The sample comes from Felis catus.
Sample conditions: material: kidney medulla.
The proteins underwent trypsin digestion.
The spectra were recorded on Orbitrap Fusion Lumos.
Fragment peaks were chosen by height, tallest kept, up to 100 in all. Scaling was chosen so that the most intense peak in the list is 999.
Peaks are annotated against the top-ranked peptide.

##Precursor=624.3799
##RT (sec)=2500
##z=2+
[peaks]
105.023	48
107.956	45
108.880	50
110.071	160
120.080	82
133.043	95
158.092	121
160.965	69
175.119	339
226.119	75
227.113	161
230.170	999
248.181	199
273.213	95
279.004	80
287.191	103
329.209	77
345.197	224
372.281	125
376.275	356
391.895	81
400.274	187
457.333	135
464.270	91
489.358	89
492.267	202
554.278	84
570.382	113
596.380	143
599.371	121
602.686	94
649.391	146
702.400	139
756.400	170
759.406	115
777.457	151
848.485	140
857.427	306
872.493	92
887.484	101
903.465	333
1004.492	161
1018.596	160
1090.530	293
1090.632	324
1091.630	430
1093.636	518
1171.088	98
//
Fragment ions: 376.28 y1, 489.36 y2, 649.39 y3, 777.46 y4, 848.49 y5, 287.19 b1, 400.27 b2, 599.37 b4, 759.41 b5, 872.49 b6, 372.28 a2, 133.04 Imm-C(cam), 230.17 whole tag
Ranked matches: {"(tmt)-GLAQC(cam)LK(tmt)": 0.99}
Formula: C49[13C]8H100N12[15N]2O14S; Calculated monoisotopic mass: 1246.7473 Da; Intensity explained: 32%; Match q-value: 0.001; Neutral mass: 1246.745 Da
Further peaks fit a co-eluting peptide: (tmt)-DFPIANGER, charge 2, m/z 624.33; its peaks: 175.12 y1, 492.27 b2, 702.40 b4, 756.40 y7, 887.48 b6, 903.47 y8